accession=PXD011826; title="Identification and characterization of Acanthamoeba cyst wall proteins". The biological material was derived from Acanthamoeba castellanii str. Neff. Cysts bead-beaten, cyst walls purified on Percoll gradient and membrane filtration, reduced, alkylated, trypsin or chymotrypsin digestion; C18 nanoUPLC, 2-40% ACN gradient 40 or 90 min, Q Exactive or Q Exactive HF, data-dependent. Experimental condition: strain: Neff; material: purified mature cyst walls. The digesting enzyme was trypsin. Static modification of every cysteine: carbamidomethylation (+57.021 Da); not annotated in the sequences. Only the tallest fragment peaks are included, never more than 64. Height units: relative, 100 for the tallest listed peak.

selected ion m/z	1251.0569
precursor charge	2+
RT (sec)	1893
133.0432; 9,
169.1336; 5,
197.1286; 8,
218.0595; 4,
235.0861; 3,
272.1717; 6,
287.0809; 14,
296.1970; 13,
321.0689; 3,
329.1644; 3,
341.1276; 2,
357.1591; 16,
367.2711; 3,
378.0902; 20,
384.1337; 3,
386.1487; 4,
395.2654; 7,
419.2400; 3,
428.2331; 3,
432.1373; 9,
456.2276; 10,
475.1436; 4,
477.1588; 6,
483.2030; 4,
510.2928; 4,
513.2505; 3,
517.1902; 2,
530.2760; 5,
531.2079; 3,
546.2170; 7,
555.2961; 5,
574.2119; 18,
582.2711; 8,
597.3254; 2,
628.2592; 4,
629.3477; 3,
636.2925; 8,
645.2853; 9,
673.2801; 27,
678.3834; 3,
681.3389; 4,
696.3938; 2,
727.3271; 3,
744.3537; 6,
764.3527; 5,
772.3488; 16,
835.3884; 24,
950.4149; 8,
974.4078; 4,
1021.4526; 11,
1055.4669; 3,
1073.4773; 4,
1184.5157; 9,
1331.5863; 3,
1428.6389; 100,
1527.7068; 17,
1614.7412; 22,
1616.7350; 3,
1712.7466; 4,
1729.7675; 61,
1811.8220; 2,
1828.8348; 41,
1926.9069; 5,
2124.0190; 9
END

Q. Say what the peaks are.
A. 133.0432 imm C(cam) | 169.1336 internal PV-CO | 197.1286 internal PV | 218.0595 b2 | 272.1717 y2 | 296.1970 internal PVV | 321.0689 internal CC | 357.1591 internal CPV | 378.0902 b3 | 395.2654 internal PVVV | 419.2400 y3 | 456.2276 internal CPVV | 475.1436 b4 | 510.2928 internal PVVVN(+0.98) | 517.1902 internal CCPV | 546.2170 a5 | 574.2119 b5 | 597.3254 internal PVVVN(+0.98)S | 636.2925 y5 | 645.2853 a6 | 673.2801 b6 | 744.3537 a7 | 764.3527 y6 | 772.3488 b7 | 835.3884 y7 | 950.4149 y8 | 974.4078 b9 | 1021.4526 y9 | 1055.4669 b10-H2O | 1073.4773 b10 | 1184.5157 y10 | 1331.5863 y11 | 1428.6389 y12 | 1527.7068 y13 | 1614.7412 y14 | 1712.7466 y15-NH3 | 1729.7675 y15 | 1811.8220 y16-NH3 | 1828.8348 y16 | 2124.0190 y19

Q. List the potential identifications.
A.
1) GCCPVVVN(+0.98)SVPFYADAQGCFPR, 0.99

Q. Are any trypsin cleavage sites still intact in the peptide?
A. Count: 0.

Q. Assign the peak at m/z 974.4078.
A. The ion b9 gives the peak at m/z 974.4078; it corresponds to the first 9 residues (GCCPVVVNS), charge 1+.

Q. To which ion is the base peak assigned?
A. The ion observed at m/z 1428.6389 is y12. It represents the last 12 residues (PFYADAQGCFPR), charge 1+.